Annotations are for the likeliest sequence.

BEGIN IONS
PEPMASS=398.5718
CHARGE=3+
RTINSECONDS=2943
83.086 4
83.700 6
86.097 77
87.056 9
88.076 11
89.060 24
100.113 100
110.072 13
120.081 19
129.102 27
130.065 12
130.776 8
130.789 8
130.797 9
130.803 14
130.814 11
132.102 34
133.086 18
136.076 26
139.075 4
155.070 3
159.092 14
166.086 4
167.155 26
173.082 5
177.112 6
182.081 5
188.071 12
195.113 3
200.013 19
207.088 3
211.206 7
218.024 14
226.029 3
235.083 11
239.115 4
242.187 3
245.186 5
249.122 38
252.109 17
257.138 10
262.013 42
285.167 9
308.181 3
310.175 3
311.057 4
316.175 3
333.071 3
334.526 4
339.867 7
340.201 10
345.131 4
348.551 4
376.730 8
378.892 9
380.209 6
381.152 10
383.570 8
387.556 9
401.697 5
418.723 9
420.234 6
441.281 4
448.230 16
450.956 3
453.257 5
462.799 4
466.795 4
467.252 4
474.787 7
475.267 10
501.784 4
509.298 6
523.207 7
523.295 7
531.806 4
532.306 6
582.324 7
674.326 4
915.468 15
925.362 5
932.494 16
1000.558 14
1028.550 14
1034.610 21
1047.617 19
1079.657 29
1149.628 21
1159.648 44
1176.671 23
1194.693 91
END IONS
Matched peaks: 132.102 (y1) | 245.186 (y2) | 1079.657 (y9) | 252.109 (b2) | 381.152 (b3) | 418.723 (b7^2) | 475.267 (b8^2) | 531.806 (b9^2) | 462.799 (y8-H2O^2) | 235.083 (b2-NH3) | 932.494 (b8-NH3) | 523.295 (b9-NH3^2) | 87.056 (a1) | 441.281 (internal-AQKL) | 86.097 (imm. L/I) | 110.072 (imm. H)
Candidate: NHEKAQKLLL
Probability: 99%
Also possible: -
Observed mass: 1192.694 Da

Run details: Species sampled: Homo sapiens. The sample: material: lung tumor tissue; clinical group: non-small cell lung carcinoma; extract: MHC class I immunoprecipitation (W6/32), eluted peptides. Keep in mind that nobody digested this sample with a protease before measuring it. Source instrument: orbitrap.